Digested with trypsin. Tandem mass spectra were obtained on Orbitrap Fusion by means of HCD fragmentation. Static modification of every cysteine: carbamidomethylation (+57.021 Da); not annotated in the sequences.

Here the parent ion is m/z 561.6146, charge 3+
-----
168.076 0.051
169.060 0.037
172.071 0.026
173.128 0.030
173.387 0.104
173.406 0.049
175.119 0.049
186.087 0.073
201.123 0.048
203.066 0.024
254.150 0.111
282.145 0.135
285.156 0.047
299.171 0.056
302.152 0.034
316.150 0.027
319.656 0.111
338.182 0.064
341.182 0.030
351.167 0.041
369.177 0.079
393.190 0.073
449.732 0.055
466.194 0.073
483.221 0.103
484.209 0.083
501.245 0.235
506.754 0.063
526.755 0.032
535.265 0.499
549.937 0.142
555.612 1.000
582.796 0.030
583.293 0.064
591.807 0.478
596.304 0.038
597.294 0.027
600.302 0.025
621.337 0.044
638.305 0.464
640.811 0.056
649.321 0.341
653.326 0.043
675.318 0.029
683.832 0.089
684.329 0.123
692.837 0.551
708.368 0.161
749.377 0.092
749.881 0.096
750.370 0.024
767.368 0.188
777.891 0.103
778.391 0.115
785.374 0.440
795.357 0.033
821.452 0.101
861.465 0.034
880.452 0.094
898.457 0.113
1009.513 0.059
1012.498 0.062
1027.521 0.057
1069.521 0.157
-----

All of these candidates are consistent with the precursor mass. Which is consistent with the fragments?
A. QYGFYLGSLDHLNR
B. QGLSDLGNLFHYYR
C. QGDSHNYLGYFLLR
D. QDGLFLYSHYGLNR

B, that is, QGLSDLGNLFHYYR. Tally of matched b and y ions: 2 for A, 19 for B, 4 for C and 2 for D.

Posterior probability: 0.99
Marked peaks: precursor-H2O^3+ = 555.612; y11^2+ = 692.837; y8^2+ = 535.265; y4 = 638.305; b8 = 785.374; y10^2+ = 649.321; y3 = 501.245; b8-H2O = 767.368; y8 = 1069.521; b3-NH3 = 282.145; y11-NH3^2+ = 684.329; y13^2+ isotope = 778.391; b9 = 898.457; y4^2+ = 319.656; y13^2+ = 777.891; b5-H2O = 483.221; y12^2+ isotope = 749.881; b9-H2O = 880.452; y12^2+ = 749.377; y11-H2O^2+ = 683.832; b5-NH3 = 484.209; b4-NH3 = 369.177; y5^2+ = 393.190; b2 = 186.087; y2 = 338.182; y7^2+ = 506.754; y7 = 1012.498; b10-H2O = 1027.521; b3 = 299.171; y10-NH3^2+ = 640.811; y6^2+ = 449.732; b2-H2O = 168.076; y1 = 175.119; internal-LS = 201.123; internal-LGN = 285.156; b7-H2O = 653.326; b6-H2O = 596.304; b2-NH3 = 169.060; y8-NH3^2+ = 526.755; internal-LS-CO = 173.128; b11-H2O^2+ = 582.796; b6-NH3 = 597.294; internal-LSD = 316.150; internal-GN = 172.071; internal-SD = 203.066